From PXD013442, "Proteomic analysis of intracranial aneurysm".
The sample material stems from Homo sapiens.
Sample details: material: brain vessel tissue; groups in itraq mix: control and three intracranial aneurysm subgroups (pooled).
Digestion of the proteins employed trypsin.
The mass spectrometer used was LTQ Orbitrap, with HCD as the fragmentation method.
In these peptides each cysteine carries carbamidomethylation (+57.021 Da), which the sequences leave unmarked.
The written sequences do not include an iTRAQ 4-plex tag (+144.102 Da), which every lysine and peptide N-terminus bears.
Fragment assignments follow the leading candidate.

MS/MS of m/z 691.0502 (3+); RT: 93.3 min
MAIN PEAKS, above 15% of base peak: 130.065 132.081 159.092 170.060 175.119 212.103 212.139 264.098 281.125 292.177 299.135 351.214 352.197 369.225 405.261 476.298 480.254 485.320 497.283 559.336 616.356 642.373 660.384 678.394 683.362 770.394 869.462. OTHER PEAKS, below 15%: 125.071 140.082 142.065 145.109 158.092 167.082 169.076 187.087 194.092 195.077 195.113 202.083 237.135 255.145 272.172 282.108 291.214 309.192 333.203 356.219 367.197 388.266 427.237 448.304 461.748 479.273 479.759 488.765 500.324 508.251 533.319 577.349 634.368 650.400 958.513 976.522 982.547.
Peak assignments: 145.109 [whole tag], 158.092 [y1-NH3], 159.092 [W immonium], 175.119 [y1], 195.113 [int. PP], 202.083 [int. NS], 212.103 [int. PN], 255.145 [y2-NH3], 272.172 [y2], 281.125 [int. PNS-H2O], 292.177 [b1], 299.135 [int. PNS], 351.214 [y3-H2O], 352.197 [y3-NH3], 369.225 [y3], 405.261 [b2], 448.304 [a3], 476.298 [b3], 479.273 [y4-H2O], 480.254 [y4-NH3], 497.283 [y4], 559.336 [b4-H2O], 577.349 [b4], 650.400 [a5], 660.384 [b5-H2O], 678.394 [b5], 683.362 [y5], 770.394 [y6], 869.462 [y7], 958.513 [b8-H2O], 976.522 [b8], 982.547 [y8]
Leading candidate: FLATTPNSLLVSWQPPR
Match confidence: 0.99
Lower-ranked matches: none
Mods: only the fixed ones | Monoisotopic mass: 2070.1384 Da | Precursor mass error: -4.6 ppm | Explained intensity: 65% | Protein match: Fibronectin (FN1, P02751) | Protein positions: 2002-2018 | Species: Homo sapiens | Neutral mass: 2070.129 Da | Residues whose order the peaks leave open: P6-S8